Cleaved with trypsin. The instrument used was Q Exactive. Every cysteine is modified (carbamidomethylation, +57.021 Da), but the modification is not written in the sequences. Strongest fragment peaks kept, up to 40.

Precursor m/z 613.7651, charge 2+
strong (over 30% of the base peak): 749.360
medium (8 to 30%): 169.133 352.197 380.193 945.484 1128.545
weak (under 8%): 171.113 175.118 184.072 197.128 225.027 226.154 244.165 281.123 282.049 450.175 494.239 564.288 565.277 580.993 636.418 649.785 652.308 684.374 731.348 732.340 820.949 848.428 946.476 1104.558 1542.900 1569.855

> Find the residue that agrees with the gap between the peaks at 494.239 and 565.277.
Gap: 71.038 | Match: alanine (A) | Residue mass: 71.037

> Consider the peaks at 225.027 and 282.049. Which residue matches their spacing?
Difference 57.022, in line with glycine (G) (residue mass 57.021).

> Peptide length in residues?
12 residues.

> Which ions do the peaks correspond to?
169.133 -> int(PV-CO), 175.118 -> y(1), 184.072 -> b(3)-H3PO4, 197.128 -> int(PV), 225.027 -> b(2), 281.123 -> b(4)-H3PO4, 282.049 -> b(3), 380.193 -> b(5)-H3PO4, 494.239 -> y(4), 565.277 -> y(5), 652.308 -> y(6), 731.348 -> y(7)-H2O, 732.340 -> y(7)-NH3, 749.360 -> y(7), 848.428 -> y(8), 945.484 -> y(9)

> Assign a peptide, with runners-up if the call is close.
* S[+79.9663]GGPVPSASMTR (0.99)

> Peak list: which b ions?
b2 and b3.

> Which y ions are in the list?
y1, y4, y5, y6, y7, y8 and y9.

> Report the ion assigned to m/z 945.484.
The ion y(9) accounts for m/z 945.484: the last 9 residues (PVPSASMTR), charge 1+.